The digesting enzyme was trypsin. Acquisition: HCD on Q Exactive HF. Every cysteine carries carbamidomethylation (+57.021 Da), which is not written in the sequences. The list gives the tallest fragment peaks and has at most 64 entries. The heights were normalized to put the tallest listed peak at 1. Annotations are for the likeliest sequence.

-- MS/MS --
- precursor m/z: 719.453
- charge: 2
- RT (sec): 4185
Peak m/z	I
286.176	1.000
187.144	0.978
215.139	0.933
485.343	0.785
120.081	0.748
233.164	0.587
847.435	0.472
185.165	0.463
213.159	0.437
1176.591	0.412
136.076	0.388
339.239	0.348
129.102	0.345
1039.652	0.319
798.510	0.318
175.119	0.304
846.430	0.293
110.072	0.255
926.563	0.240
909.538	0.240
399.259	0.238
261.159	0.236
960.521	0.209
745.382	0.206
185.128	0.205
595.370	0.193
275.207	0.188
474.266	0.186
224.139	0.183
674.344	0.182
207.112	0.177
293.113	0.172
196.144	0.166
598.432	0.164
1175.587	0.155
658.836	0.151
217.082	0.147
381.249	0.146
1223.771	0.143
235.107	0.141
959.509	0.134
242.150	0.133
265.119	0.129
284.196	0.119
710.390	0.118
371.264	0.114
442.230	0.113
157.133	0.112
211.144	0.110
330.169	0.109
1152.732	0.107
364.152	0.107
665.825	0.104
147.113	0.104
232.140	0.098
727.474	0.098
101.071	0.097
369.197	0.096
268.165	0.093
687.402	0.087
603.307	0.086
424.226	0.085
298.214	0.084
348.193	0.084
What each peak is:
101.071,immonium Q
129.102,y1-H2O
147.113,y1
187.144,a2
215.139,b2
268.165,b3-H2O
275.207,y2
286.176,b3
298.214,int. LAL
339.239,int. PLK
371.264,y3-NH3
381.249,b4-H2O
399.259,b4
442.230,int. LQAE
485.343,y4
598.432,y5
727.474,y6
798.510,y7
909.538,y8-NH3
926.563,y8
1039.652,y9
1152.732,y10
1223.771,y11
Interpretation: TLALLQAELPLKK
Certainty: 0.99
Other contenders: none found
Intensity explained: 45%
Cleavages seen: 10 of 12
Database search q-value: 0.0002